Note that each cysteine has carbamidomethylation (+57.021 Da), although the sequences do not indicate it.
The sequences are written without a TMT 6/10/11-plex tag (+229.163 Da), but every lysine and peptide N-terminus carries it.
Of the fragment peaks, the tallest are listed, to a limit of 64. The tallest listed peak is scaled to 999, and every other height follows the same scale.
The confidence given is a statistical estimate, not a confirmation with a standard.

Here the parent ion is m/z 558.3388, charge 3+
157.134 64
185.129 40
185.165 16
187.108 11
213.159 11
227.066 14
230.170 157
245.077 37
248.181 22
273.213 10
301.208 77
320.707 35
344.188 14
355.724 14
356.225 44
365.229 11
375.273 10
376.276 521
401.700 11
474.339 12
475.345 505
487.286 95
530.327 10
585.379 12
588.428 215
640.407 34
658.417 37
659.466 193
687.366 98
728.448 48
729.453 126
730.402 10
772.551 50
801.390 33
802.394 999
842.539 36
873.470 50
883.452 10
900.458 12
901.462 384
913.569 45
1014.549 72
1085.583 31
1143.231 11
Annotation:
376.28 y1+
475.35 y2+
588.43 y3+
659.47 y4+
772.55 y5+
301.21 b1+
487.29 b2+
687.37 b4+
802.39 b5+
901.46 b6+
1014.55 b7+
1085.58 b8+
883.45 b6-H2O+
273.21 a1+
530.33 a3+
873.47 a6+
157.13 int. LA-CO
185.13 int. LA
185.17 int. VL-CO
213.16 int. VL
227.07 int. ED-H2O
245.08 int. ED
230.17 cleaved tag
Top hit: AWAEDVLALVK
Est. probability: 0.99
Modifications: only the fixed ones; Molecular formula: C73[13C]8H131N15[15N]2O20; Calculated monoisotopic mass: 1671.9965 Da; Mass error: -1.2 ppm; Explained intensity: 86%; Bonds covered: 9 of 10; Taxon: Homo sapiens; Observed mass: 1671.995 Da; Residues whose order the peaks leave open: A3-E4

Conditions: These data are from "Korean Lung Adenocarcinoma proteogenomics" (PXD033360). Biological source: Homo sapiens. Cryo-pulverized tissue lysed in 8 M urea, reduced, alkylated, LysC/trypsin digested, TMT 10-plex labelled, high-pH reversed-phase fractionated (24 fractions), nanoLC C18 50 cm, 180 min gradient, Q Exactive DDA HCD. Sample conditions: material: lung tissue; clinical group: never-smoker lung adenocarcinoma without EGFR or ALK alteration; extract: tryptic peptides, high-pH reversed-phase fraction, global proteome; fraction: 16. Protease used: trypsin. How were the spectra acquired? On Q Exactive, using HCD.